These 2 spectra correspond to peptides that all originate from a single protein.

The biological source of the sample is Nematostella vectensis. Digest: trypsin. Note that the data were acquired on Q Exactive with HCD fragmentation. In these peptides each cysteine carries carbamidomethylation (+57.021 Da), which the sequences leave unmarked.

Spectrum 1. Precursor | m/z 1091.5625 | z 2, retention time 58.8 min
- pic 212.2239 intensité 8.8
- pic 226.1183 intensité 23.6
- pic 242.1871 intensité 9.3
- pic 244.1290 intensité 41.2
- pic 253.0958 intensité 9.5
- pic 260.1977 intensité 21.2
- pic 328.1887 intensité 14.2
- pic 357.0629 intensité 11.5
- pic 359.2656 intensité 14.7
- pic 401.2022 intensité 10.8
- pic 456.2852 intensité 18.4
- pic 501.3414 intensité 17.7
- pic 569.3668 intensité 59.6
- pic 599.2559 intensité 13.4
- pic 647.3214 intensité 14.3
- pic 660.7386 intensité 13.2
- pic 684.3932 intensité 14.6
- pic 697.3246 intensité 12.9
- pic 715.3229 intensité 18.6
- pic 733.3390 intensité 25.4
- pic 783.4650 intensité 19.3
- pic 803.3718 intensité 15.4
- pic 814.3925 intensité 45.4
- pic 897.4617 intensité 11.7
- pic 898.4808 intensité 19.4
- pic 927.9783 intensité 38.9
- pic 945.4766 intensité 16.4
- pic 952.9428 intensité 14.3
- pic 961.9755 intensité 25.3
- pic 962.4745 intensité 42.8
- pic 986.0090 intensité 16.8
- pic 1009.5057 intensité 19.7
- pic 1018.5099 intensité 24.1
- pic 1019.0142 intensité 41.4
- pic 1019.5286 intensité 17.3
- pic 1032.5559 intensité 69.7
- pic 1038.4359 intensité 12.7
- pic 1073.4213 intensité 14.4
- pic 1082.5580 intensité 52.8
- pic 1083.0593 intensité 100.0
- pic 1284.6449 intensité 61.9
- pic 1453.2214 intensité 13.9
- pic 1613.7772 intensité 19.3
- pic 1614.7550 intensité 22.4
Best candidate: LVDKIDVDHDGKVTEEELK - 99%
Identified fragments:
ion	m/z
y2-H2O+	242.1871
internal DK	244.1290
internal DH	253.0958
y2+	260.1977
b3+	328.1887
b4+	456.2852
b5+	569.3668
y5+	647.3214
b6+	684.3932
b7+	783.4650
b16++	897.4617
b8+	898.4808
y16++	927.9783
b17++	961.9755
b17++ M+1	962.4745
b18-H2O++	1009.5057
b18++	1018.5099
b18++ M+1	1019.0142
y9+	1032.5559
precursor-H2O++	1082.5580
precursor-NH3++	1083.0593
y11+	1284.6449
y14+	1613.7772

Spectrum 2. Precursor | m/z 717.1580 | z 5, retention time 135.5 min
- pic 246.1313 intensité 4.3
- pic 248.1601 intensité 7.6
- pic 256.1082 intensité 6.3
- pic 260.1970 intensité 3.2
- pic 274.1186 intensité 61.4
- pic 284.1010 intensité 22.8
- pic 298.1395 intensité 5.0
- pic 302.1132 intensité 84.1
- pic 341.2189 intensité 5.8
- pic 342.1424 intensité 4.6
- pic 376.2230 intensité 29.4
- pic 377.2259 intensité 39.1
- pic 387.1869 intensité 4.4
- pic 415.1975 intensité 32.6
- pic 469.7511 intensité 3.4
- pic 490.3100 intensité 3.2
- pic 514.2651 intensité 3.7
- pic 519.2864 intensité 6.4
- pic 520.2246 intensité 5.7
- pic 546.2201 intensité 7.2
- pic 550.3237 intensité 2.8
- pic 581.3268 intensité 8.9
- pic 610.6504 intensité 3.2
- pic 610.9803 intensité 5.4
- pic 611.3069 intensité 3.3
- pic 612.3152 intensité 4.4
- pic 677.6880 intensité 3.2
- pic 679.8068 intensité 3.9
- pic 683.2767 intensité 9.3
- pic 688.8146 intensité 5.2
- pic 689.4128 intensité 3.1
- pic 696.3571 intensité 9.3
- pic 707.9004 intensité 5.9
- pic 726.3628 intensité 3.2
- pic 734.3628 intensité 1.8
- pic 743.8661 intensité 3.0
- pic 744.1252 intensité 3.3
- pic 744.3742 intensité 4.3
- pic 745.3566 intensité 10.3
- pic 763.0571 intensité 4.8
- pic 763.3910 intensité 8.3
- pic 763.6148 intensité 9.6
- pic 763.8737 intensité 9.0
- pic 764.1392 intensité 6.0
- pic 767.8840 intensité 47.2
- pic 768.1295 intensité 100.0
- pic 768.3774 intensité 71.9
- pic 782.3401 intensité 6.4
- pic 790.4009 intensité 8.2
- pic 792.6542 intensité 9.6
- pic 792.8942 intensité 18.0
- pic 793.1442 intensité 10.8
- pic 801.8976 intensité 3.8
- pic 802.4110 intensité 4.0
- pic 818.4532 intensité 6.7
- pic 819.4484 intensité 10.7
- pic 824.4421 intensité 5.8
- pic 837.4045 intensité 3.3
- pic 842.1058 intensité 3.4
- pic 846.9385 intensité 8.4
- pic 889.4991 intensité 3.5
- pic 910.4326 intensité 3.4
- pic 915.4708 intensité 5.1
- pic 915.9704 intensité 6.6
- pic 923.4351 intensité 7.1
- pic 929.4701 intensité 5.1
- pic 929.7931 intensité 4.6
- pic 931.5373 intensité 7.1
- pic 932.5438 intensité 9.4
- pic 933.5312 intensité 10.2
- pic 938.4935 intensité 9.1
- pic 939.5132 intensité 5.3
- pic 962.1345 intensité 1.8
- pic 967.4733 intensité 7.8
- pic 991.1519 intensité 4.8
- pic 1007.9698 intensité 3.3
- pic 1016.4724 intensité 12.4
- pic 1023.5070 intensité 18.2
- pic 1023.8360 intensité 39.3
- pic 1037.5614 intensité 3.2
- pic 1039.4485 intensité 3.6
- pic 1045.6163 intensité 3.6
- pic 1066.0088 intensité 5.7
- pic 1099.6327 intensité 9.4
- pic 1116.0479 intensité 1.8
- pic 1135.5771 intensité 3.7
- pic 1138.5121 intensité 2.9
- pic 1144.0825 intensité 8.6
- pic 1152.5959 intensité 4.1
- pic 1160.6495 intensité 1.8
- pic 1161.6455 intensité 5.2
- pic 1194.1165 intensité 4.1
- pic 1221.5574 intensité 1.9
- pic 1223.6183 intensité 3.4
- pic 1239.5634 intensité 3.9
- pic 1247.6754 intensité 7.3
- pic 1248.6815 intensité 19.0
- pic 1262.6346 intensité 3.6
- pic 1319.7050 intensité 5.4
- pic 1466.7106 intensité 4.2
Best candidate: DWIVPADFDHVGAEVTHLINEADVNKDGYLTK - 99%
Identified fragments:
ion	m/z
y2+	248.1601
a2+	274.1186
b2-H2O+	284.1010
b2+	302.1132
internal LIN	341.2189
b3+	415.1975
y8++	469.7511
b4+	514.2651
y9++	519.2864
internal PADFD	546.2201
y5+	581.3268
y16+++	610.6504
y16+++ M+1	610.9803
y11++	612.3152
internal PADFDH	683.2767
y6+	696.3571
y21+++	763.0571
y21+++ M+1	763.3910
y14++	790.4009
y7+	824.4421
y15++	846.9385
y16++	915.4708
y16++ M+1	915.9704
y8+	938.4935
y26+++	967.4733
y27+++	991.1519
y28+++	1023.5070
y28+++ M+1	1023.8360
y9+	1037.5614
y21++	1144.0825
y10+	1152.5959
y11+	1223.6183
y13+	1466.7106

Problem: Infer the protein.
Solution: Reticulocalbin-3 (NEMVEDRAFT_v1g174458, A7SUH8).

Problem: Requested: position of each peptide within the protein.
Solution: LVDKIDVDHDGKVTEEELK (77-95), DWIVPADFDHVGAEVTHLINEADVNKDGYLTK (273-304).

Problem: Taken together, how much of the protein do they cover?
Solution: 15% of the sequence (51 out of 332 residues).